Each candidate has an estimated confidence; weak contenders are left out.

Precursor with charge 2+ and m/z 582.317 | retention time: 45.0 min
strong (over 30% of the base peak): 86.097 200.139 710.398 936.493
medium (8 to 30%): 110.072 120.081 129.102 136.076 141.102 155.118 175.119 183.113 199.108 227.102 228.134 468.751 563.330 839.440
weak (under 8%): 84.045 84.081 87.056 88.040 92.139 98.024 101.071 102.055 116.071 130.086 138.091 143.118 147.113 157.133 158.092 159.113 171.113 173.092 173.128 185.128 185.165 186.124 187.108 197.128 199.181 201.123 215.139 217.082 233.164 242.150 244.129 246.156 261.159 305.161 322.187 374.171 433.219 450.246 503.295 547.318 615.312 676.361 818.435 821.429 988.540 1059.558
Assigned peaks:
y1: 175.119
y2: 322.187
y3: 450.246
y4: 563.330
y5: 710.398
y6: 839.440
y7: 936.493
y7^2: 468.751
b2: 228.134
y1-NH3: 158.092
y2-NH3: 305.161
y3-NH3: 433.219
y6-H2O: 821.429
a1: 87.056
a2: 200.139
internal PE-CO: 199.108
internal PE: 227.102
internal FL-CO: 233.164
internal LQ: 242.150
internal FL: 261.159
internal PEF: 374.171
internal PEFLQ: 615.312
immonium E-H2O: 84.045
immonium L/I: 86.097
immonium Q: 101.071
immonium E: 102.055
immonium F: 120.081
Possible peptides: {"NLPEFLQFR": "99%"}
Calculated mass: 1162.6135 Da | Share of listed intensity explained: 73% | Backbone bonds with an ion: 7 of 8

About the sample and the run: Organism(s): Roseburia intestinalis L1-82. Experimental condition: strain: L1-82; genome: PRJNA30005; medium: YCFA with 0.5% acetylated galactoglucomannan; time: mid-exponential phase. Protease for the digest: trypsin. These are HCD spectra acquired on Q Exactive.